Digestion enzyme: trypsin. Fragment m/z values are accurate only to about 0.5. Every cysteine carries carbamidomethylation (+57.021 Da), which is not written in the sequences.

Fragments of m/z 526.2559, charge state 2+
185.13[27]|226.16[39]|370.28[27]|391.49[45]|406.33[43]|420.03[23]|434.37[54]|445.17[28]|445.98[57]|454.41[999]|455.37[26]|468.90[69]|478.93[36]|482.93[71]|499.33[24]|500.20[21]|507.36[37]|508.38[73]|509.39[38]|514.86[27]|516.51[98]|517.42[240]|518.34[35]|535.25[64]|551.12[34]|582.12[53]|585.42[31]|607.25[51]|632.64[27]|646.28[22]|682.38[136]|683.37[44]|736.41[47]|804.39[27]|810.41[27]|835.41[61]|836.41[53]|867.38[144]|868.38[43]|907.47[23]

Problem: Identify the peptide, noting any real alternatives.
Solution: SGPQFETSAK - 99%

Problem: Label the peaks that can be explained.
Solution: y(4) at 406.33, y(5) at 535.25, y(6) at 682.38, y(7) at 810.41, y(8) at 907.47, y(8)++ at 454.41, y(9)++ at 482.93, b(4) at 370.28, b(6) at 646.28, b(5)-H2O at 499.33, y(6) 13C at 683.37

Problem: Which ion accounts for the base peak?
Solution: The signal at m/z 454.41 corresponds to y(8)++, namely the last 8 residues (PQFETSAK), charge 2+.

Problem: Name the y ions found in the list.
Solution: y4, y5, y6, y7, y8 and y9.

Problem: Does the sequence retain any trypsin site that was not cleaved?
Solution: Missed cleavages: none.